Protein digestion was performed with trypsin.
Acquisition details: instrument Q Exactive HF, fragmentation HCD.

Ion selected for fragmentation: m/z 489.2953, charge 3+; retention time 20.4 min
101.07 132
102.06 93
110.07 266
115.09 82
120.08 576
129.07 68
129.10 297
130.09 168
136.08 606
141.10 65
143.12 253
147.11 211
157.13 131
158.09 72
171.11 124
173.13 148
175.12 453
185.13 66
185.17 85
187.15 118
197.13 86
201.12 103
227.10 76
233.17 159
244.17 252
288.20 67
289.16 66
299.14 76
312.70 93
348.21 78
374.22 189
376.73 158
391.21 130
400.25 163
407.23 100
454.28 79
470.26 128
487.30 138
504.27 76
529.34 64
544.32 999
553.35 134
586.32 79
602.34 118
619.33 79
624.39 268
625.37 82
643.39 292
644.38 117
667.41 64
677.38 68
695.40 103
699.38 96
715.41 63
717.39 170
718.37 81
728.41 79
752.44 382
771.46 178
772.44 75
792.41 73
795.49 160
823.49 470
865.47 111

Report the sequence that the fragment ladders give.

At charge 3+, a precursor m/z of 489.2953 gives a neutral mass of 1464.864 Da.

The y ladder begins at 19.018 (water plus a proton) and is read from the C-terminus:
y1 175.12: +156.10 = R
y3 374.22: +199.10 = a gap (could be A + Q, in either order)
y4 487.30: +113.08 = L/I
y5 544.32: +57.02 = G
y6 643.39: +99.07 = V
y(n) 771.46: +128.07 = a gap (could be Q, or A + G, in either order)
Spacing between the final y ion and MH+: 694.41 = a stretch of undetermined residues

The b series is read from the N-terminus and starts from a proton (1.007):
b(n) 454.28: +453.27 = a stretch of undetermined residues
b(n) 553.35: +99.07 = V
b(n) 624.39: +71.04 = A
b(n) 752.44: +128.05 = a gap (could be Q, or A + G, in either order)
b(n) 823.49: +71.05 = A

b 624.39 plus y 771.46 differs from the neutral mass plus two protons by 71.03 = A
b 752.44 plus y 771.46 differs from the neutral mass plus two protons by 57.02 = G

Sequence with mass gaps: [gap 453.27]VAAGAVGL[gap 199.10]R. L = Leu or Ile.

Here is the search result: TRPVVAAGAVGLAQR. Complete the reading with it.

The gap of 453.27 is TRPV, calculated 453.270.
The gap of 199.10 is AQ, calculated 199.096.
The peptide's calculated mass is 1464.852 Da.

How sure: 99%
Matched peaks: 175.12 [y1+]; 374.22 [y3+]; 487.30 [y4+]; 544.32 [y5+]; 643.39 [y6+]; 771.46 [y8+]; 454.28 [b4+]; 553.35 [b5+]; 624.39 [b6+]; 312.70 [b6++]; 348.21 [b7++]; 752.44 [b8+]; 376.73 [b8++]; 823.49 [b9+]; 158.09 [y1-NH3+]; 795.49 [a9+]; 101.07 [immonium Q]